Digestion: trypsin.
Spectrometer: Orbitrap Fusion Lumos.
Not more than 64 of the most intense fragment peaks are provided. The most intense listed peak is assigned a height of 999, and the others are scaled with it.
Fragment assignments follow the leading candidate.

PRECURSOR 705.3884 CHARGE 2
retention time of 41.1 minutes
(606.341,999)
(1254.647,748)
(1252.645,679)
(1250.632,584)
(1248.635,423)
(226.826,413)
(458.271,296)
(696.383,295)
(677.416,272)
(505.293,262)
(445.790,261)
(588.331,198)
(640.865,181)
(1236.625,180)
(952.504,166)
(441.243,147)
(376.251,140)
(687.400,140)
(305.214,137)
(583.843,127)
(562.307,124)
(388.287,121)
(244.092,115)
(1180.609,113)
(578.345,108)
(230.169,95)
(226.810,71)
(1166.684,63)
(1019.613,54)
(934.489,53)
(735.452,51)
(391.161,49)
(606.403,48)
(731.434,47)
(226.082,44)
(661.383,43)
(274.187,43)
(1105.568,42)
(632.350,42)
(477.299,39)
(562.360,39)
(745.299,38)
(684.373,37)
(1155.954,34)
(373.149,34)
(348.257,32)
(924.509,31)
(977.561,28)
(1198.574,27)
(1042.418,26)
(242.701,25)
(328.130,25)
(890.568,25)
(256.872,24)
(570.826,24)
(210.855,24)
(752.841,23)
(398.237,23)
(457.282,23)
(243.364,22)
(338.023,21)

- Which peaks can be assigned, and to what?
  274.187	y2 +VR
458.271	y4 +PS
890.568	y5 +K(tmtpro)
445.790	y5²⁺
1019.613	y6 +E
1166.684	y7 +F
583.843	y7²⁺
640.865	y8²⁺ +N
244.092	b2 +EN
391.161	b3 +F
952.504	b5 +EK(tmtpro)
441.243	y4-NH3
632.350	y8-NH3²⁺
226.082	b2-H2O
373.149	b3-H2O
934.489	b5-H2O
924.509	a5
696.383	parent-H2O²⁺
305.214	cleaved tag

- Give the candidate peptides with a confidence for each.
  ENFEK(tmtpro)PSVR
Estimated confidence: confident, 99%